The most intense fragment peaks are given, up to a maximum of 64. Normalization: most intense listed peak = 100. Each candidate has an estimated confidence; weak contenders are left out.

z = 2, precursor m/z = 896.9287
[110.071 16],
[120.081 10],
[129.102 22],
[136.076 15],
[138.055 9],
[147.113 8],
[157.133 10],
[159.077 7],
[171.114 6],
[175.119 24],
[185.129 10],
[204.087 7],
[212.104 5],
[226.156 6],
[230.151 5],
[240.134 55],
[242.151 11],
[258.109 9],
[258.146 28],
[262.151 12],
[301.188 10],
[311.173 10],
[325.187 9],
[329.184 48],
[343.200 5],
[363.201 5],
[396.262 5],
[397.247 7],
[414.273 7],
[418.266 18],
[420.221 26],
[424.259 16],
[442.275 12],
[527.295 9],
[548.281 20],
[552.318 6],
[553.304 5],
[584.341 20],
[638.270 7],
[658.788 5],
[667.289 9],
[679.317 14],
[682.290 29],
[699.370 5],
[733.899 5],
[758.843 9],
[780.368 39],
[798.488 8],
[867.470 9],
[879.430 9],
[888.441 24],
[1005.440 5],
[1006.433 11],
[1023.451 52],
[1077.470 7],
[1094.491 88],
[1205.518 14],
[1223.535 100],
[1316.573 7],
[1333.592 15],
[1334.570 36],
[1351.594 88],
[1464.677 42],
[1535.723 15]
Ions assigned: 175.119 y1 +R | 262.151 y2 +S | 363.201 y3 +T | 420.221 y4 +G | 548.281 y5 +Q | 679.317 y6 +M | 780.368 y7 +T | 1023.451 y9 +QD | 1094.491 y10 +A | 1223.535 y11 +E | 1351.594 y12 +Q | 1464.677 y13 +L | 1535.723 y14 +A | 159.077 b2 +GT | 258.146 b3 +V | 329.184 b4 +A | 699.370 b7 +LQE | 1005.440 y9-H2O | 1006.433 y9-NH3 | 1077.470 y10-NH3 | 1205.518 y11-H2O | 1333.592 y12-H2O | 1334.570 y12-NH3 | 667.289 y12-H2O 2+ | 240.134 b3-H2O | 311.173 b4-H2O | 424.259 b5-H2O | 552.318 b6-H2O | 553.304 b6-NH3 | 230.151 a3 | 301.188 a4 | 157.133 internal AL-CO | 171.114 internal VA | 185.129 internal AL | 242.151 internal LQ | 258.109 internal QE
Leading candidate: GTVALQEAQDTMQGTSR
Est. probability: 99%
Competing matches: none close
Modifications: none; Elemental formula: C71H121N23O29S; Monoisotopic mass: 1791.8421 Da; Precursor mass error: +0.4 ppm; Backbone bonds with an ion: 14 of 16; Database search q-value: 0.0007; Source protein: Laminin subunit beta-3 (LAMB3, Q13751); Position in protein: 990-1006; Protein's organism: Homo sapiens; Precursor neutral mass: 1791.843 Da; Stretches of unproven order: G1-T2, Q9-D10

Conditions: The sample was sourced from Homo sapiens. Experimental condition: material: integrin adhesion complexes from keratinocytes; time: 72 h culture; extract: DTBP-crosslinked integrin adhesion complex isolation, in-gel trypsin digestion. Protease for the digest: trypsin. Instrument: Q Exactive HF.